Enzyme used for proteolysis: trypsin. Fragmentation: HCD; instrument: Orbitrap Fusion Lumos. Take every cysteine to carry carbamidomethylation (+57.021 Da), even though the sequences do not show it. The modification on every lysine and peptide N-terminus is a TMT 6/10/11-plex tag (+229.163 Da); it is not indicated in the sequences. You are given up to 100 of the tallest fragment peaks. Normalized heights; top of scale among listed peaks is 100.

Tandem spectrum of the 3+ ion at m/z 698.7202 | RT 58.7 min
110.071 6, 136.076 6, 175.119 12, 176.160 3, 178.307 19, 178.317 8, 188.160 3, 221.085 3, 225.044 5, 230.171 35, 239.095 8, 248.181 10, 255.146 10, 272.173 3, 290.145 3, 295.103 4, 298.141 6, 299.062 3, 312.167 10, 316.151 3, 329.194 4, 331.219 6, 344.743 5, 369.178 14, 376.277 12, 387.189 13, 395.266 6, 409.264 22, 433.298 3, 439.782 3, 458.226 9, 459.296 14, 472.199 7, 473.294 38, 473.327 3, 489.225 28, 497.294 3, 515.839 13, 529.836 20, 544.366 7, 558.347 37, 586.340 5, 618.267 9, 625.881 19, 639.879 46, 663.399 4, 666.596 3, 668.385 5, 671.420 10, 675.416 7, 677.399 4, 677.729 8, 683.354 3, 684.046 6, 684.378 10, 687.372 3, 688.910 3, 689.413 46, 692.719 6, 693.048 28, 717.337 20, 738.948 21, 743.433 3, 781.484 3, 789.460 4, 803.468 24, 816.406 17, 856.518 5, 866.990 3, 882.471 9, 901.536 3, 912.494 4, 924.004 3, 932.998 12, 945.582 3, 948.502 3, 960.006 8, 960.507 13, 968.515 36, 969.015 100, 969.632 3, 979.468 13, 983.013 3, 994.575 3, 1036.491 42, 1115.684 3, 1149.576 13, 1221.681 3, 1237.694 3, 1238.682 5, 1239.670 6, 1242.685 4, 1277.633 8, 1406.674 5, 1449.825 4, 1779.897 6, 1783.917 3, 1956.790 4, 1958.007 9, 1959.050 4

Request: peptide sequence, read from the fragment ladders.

A precursor at m/z 698.7202 with charge 3+ means a neutral mass of 2093.139 Da.

Take water plus a proton (19.018) as the start and read the y series from the C-terminus:
y1 175.119: +156.101 = R
y2 272.173: +97.054 = P
y3 329.194: +57.021 = G
y4 489.225: +160.031 = C(+57.02)
y5 618.267: +129.042 = E
y6 717.337: +99.070 = V
y7 816.406: +99.069 = V
y8 979.468: +163.062 = Y
y9 1036.491: +57.023 = G
y10 1149.576: +113.085 = L/I
y11 1277.633: +128.057 = Q
y12 1406.674: +129.041 = E
MH+ exceeds the last y ion by 687.47, corresponding to a gap that fits K(+229.16) + T, after taking off the terminal +229.16 (order open)

b ladder (N-terminus first), start = proton (1.007):
b1 331.219: +330.212 = T with the terminal +229.16
b ion 945.582: +614.363 = a gap that this step does not resolve
b ion 1115.684: +170.102 = a gap that fits A + V, or G + L/I (order open)

Joining the ladders at b 331.219 and y 1406.674: 357.26 = K(+229.16)

The match is the peptide TKEQLGYVVECGPR. Its calculated mass is 2093.135 Da. The ladders do not distinguish L from I.

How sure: 0.99
Annotated peaks: 175.119 = y1, 272.173 = y2, 329.194 = y3, 489.225 = y4, 618.267 = y5, 717.337 = y6, 816.406 = y7, 979.468 = y8, 1036.491 = y9, 1149.576 = y10, 1277.633 = y11, 1406.674 = y12, 882.471 = y13 2+, 331.219 = b1, 344.743 = b2 2+, 409.264 = b3 2+, 945.582 = b4, 473.294 = b4 2+, 529.836 = b5 2+, 1115.684 = b6, 558.347 = b6 2+, 639.879 = b7 2+, 689.413 = b8 2+, 738.948 = b9 2+, 803.468 = b10 2+, 255.146 = y2-NH3, 312.167 = y3-NH3, 472.199 = y4-NH3, 692.719 = prec-H2O 3+, 693.048 = prec-NH3 3+, 136.076 = Y immonium, 230.171 = cleaved tag